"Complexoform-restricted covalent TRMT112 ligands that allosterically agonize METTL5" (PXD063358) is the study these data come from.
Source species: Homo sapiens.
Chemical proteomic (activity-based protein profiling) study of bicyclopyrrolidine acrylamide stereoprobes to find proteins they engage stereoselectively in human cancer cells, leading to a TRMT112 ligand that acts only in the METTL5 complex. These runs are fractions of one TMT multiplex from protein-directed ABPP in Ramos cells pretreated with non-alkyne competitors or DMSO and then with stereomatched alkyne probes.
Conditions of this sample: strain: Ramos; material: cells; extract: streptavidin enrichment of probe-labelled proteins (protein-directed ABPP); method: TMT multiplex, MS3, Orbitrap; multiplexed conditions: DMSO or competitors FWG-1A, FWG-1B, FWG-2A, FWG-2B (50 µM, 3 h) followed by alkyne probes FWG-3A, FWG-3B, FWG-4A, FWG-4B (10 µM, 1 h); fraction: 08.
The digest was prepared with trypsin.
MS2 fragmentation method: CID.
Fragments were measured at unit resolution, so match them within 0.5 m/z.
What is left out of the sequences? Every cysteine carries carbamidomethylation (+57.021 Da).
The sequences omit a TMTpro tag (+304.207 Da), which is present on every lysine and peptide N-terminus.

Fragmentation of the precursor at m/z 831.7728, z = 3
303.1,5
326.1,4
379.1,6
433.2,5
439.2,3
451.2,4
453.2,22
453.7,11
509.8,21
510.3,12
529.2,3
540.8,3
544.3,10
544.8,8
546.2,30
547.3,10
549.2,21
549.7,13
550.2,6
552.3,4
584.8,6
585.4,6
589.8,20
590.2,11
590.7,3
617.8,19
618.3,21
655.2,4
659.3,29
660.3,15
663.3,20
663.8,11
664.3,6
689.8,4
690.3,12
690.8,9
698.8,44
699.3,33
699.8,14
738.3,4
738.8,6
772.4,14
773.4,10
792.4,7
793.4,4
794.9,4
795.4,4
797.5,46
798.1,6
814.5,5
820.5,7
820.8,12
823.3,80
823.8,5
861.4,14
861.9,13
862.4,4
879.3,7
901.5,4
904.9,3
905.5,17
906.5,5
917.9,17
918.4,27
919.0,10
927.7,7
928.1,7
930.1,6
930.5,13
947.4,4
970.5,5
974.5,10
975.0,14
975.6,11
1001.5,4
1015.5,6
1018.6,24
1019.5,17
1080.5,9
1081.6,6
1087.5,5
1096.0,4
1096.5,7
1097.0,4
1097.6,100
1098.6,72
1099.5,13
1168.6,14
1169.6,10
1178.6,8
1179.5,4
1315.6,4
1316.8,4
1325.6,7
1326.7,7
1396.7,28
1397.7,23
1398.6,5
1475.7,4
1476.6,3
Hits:
- QSSANLLCFAPDLIINEQR, 99%
PTMs: only the fixed ones
Formula: C102[13C]7H178N28[15N]2O34S
Intensity explained: 51%
Bonds covered: 10 of 18
Source protein: Glucocorticoid receptor (NR3C1, P04150)
Species: Homo sapiens
Precursor neutral mass: 2492.297 Da
Peaks accounted for:
y2 303.1
y4 546.2
y5 659.3
y6 772.4
y9 1097.6
y9²⁺ 549.2
y10 1168.6
y10²⁺ 584.8
y12 1475.7
y13²⁺ 794.9
b5 792.4
b6 905.5
b7 1018.6
b7²⁺ 509.8
b8 1178.6
b8²⁺ 589.8
b9 1325.6
b9²⁺ 663.3
b10 1396.7
b10²⁺ 698.8
b13²⁺ 861.4
b14²⁺ 918.4
b15²⁺ 975.0
y4-NH3 529.2
y9-NH3 1080.5
b7-NH3 1001.5
y4 13C 547.3
y5 13C 660.3
b5 13C 793.4
b6 13C 906.5
b7 13C 1019.5
y9-NH3 13C 1081.6
y9 13C 1098.6
y10 13C 1169.6
b8 13C 1179.5
b10 13C 1397.7
y12 13C 1476.6